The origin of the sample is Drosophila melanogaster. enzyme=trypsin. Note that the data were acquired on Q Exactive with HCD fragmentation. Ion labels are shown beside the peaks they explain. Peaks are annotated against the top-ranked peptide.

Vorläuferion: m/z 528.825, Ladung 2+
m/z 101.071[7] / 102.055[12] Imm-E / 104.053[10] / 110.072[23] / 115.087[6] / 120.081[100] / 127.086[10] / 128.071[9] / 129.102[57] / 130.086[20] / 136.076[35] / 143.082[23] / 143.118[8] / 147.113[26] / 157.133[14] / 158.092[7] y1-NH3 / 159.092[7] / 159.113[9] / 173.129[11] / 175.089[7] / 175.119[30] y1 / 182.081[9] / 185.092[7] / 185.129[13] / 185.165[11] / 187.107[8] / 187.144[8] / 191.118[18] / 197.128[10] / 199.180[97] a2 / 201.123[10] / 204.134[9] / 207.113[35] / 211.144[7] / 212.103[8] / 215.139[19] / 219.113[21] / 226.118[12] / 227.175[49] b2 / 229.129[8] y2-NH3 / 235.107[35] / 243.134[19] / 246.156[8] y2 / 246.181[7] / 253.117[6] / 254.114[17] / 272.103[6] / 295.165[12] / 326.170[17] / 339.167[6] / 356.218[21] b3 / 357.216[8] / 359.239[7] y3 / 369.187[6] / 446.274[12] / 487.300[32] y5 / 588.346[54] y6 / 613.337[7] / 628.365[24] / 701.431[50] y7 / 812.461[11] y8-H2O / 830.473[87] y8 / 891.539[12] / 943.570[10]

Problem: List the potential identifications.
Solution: LLELTGAIAR, 99%

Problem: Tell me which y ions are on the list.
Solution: y1, y2, y3, y5, y6, y7 and y8.

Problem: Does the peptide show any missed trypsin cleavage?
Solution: It has none.

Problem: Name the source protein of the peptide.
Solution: Translation factor waclaw, mitochondrial (waw, Q9VRH6), residues 119 to 128; the same sequence is also encoded elsewhere (other genes: 1).

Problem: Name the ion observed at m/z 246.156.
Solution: m/z 246.156 represents y2, namely the last 2 residues (AR), charge 1+.